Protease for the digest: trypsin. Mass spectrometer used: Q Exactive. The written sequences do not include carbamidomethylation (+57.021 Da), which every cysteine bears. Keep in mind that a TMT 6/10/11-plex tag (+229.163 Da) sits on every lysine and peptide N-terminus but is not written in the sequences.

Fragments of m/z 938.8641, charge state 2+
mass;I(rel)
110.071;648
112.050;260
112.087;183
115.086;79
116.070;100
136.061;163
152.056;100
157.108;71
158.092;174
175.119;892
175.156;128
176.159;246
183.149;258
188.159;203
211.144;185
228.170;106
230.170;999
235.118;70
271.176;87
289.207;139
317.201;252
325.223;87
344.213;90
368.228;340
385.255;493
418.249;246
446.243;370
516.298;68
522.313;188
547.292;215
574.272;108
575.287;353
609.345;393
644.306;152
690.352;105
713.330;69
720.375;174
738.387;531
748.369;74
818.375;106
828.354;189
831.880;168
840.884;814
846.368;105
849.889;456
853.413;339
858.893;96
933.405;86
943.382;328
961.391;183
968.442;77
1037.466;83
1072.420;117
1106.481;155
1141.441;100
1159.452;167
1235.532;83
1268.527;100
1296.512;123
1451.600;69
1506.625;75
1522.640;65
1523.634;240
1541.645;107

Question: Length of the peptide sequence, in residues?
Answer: It contains 13 residues.

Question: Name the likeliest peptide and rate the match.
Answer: SEES[Phospho]S[Phospho]DDESHPLR [0.99]

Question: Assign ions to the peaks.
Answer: 175.119 [y1]; 385.255 [y3]; 522.313 [y4]; 609.345 [y5]; 738.387 [y6]; 853.413 [y7]; 968.442 [y8]; 317.201 [b1]; 446.243 [b2]; 575.287 [b3]; 157.108 [y1-H2O]; 158.092 [y1-NH3]; 271.176 [y2-NH3]; 368.228 [y3-NH3]; 720.375 [y6-H2O]; 1037.466 [y9-H3PO4]; 644.306 [b4-H3PO4]; 289.207 [a1]; 418.249 [a2]; 547.292 [a3]; 183.149 [int. PL-CO]; 211.144 [int. PL]; 235.118 [int. HP]; 110.071 [Imm-H]; 112.087 [Imm-R-NH3]; 230.170 [cleaved tag]

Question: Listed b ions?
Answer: b1, b2 and b3.

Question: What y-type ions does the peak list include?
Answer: y1, y3, y4, y5, y6, y7 and y8.

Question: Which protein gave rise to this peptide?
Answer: Exonuclease 1 (EXO1, Q9UQ84), residues 656 to 668.